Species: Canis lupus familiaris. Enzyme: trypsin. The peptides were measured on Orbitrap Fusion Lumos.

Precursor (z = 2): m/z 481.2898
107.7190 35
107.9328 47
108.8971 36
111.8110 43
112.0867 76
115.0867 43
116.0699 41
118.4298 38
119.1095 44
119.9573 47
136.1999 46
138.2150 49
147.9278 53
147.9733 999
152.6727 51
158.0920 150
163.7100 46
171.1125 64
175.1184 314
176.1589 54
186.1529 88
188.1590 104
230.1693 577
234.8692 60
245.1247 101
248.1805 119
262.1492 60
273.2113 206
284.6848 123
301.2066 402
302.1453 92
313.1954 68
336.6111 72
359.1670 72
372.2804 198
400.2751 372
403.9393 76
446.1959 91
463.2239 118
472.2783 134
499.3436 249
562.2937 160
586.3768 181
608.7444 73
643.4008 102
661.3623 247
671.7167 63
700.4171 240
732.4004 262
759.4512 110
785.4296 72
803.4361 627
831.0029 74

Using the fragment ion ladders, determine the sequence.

From precursor m/z 481.2898 and charge 2+, the neutral mass comes to 960.565 Da.

y-ion series, C-terminus onward, starting at 19.018 (water plus a proton):
y1 175.1184: +156.1006 = R
y2 262.1492: +87.0308 = S
y ion 463.2239: +201.0747 = possibly N + S (order not shown)
y ion 562.2937: +99.0698 = V
y ion 661.3623: +99.0686 = V
Step from the last y ion to MH+: 300.21 = A with the terminal +229.16

The b series goes from the N-terminus, and its starting value is a proton (1.007):
b1 301.2066: +300.1993 = A with the terminal +229.16
b2 400.2751: +99.0685 = V
b3 499.3436: +99.0685 = V
b4 586.3768: +87.0332 = S
b5 643.4008: +57.0240 = G
b6 700.4171: +57.0163 = G
Delta (MH+ - H2O - last b): 243.14 = possibly R + S (order not shown)

Matched peptide: (tmt)-AVVSGGSR. Calculated mass: 960.556 Da.

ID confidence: highly likely
Interpreted peaks: 175.1184 (y1), 262.1492 (y2), 463.2239 (y5), 562.2937 (y6), 661.3623 (y7), 301.2066 (b1), 400.2751 (b2), 499.3436 (b3), 586.3768 (b4), 643.4008 (b5), 700.4171 (b6), 158.0920 (y1-NH3), 245.1247 (y2-NH3), 302.1453 (y3-NH3), 359.1670 (y4-NH3), 446.1959 (y5-NH3), 273.2113 (a1), 372.2804 (a2), 472.2783 (p-H2O^2), 112.0867 (immonium R-NH3), 230.1693 (cleaved tag)